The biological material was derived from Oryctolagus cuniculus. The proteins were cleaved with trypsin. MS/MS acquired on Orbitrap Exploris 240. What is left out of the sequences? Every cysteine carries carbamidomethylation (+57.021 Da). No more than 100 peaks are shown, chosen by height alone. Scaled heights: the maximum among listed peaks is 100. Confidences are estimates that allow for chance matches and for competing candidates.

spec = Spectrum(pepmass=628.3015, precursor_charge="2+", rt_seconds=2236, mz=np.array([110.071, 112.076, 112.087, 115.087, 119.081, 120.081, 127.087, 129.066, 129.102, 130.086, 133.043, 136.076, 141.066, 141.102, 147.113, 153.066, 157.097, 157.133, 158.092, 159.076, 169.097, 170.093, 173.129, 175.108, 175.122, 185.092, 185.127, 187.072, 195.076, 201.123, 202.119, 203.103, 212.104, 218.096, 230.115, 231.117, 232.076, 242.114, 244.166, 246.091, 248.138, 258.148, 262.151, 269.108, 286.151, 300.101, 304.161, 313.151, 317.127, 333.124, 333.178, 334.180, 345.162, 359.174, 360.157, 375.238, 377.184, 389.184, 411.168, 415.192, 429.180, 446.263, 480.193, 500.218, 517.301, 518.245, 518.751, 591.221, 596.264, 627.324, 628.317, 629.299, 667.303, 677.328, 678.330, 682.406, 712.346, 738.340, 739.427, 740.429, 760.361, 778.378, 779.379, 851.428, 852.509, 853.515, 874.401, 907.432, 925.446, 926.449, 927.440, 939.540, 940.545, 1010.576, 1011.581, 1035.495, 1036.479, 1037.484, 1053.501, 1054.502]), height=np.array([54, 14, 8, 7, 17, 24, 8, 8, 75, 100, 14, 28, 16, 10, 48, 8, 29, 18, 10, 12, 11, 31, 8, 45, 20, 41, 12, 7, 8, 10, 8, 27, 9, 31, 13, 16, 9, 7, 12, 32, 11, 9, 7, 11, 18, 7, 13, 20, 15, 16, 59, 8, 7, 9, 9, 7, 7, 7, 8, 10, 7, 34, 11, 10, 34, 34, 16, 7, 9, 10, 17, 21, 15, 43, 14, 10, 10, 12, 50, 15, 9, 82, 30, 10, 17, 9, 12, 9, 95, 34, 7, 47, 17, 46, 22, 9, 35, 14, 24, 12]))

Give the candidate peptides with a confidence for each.
- TTQFTCALGEK - 99%

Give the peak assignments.
120.081	immonium F
129.102	y1-H2O
130.086	y1-NH3
133.043	immonium C(cam)
147.113	y1
157.133	AL-CO internal
159.076	GE-CO internal
175.108	a2
185.092	b2-H2O
185.127	AL internal
187.072	GE internal
202.119	TQ-CO internal
203.103	b2
212.104	TQ-H2O internal
230.115	TQ internal
232.076	CA internal
258.148	y2-H2O
313.151	b3-H2O
333.124	TCA internal
333.178	y3
334.180	y3 M+1
345.162	CAL internal
359.174	TQF-H2O internal
377.184	TQF internal
446.263	y4
480.193	FTCA internal
517.301	y5
518.245	y9-H2O^2+
518.751	y9-H2O^2+ M+1
677.328	y6
678.330	y6 M+1
760.361	y7-H2O
778.378	y7
779.379	y7 M+1
907.432	y8-H2O
925.446	y8
926.449	y8 M+1
1035.495	y9-H2O
1036.479	y9-NH3
1037.484	y9-NH3 M+1
1053.501	y9
1054.502	y9 M+1
Apparently also in the isolation window: NMASLGGHIISR, 2+, precursor 628.33. Ions: b2 246.091, y2 262.151, b3 317.127, y3 375.238, y8 852.509, y9 939.540, y10 1010.576